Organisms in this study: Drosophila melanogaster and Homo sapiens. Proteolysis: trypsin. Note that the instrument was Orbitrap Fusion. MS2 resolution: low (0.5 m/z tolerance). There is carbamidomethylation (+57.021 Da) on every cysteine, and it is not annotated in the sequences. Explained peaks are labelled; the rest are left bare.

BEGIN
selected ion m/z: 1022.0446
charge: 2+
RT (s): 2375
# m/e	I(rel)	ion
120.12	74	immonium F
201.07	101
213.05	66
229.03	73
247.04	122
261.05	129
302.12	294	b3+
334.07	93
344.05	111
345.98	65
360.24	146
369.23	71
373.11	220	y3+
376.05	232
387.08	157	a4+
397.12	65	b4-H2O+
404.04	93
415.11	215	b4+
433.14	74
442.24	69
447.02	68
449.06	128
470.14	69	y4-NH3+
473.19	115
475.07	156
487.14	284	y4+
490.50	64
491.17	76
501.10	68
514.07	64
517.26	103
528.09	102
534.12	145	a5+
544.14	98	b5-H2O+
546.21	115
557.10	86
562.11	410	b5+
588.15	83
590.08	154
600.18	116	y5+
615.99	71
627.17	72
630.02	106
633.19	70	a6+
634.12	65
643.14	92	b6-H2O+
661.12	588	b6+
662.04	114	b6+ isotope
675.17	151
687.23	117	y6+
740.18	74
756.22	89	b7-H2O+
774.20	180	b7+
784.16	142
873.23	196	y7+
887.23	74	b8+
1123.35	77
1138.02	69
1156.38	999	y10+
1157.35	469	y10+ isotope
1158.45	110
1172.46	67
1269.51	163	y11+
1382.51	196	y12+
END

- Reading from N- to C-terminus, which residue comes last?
  K (lysine).

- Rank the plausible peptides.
  ADDLFVIIPSVWSLNPEK
Reliability: 99%

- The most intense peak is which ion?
  m/z 1156.38 represents y10+, namely the last 10 residues (PSVWSLNPEK), charge 1+.

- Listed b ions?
  b3, b4, b5, b6, b7 and b8.

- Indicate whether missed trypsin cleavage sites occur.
  None were missed.